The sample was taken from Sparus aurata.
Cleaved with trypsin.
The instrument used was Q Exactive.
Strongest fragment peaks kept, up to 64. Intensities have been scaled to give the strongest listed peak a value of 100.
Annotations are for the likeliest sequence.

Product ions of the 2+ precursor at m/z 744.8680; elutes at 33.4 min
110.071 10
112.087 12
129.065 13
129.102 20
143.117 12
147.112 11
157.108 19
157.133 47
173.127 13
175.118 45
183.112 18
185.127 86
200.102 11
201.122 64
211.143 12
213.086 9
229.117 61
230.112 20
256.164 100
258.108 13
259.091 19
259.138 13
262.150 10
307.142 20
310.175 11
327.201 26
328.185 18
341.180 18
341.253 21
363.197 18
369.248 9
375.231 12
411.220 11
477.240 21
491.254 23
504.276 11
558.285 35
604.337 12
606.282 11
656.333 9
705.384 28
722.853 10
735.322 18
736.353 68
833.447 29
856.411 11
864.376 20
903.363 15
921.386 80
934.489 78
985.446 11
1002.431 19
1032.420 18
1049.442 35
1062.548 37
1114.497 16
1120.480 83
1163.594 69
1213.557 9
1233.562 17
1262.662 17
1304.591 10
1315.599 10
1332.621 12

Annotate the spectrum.
175.118  y1
477.240  y5
606.282  y6
735.322  y7
921.386  y9
1049.442  y10
1120.480  y11
1233.562  y12
1304.591  y13
185.127  b2
256.164  b3
369.248  b4
1213.557  b13
157.108  y1-H2O
259.138  y2-NH3
1032.420  y10-NH3
157.133  a2
341.253  a4
736.353  precursor-NH3^2+
200.102  int. AQ
259.091  int. EE
327.201  int. AAIA
112.087  immonium R-NH3

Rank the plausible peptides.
{"LAAIAQGEEEGSGTR": "near certain, 99%"}

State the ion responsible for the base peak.
m/z 256.164 is assigned as b3, that is, the first 3 residues (LAA), charge 1+.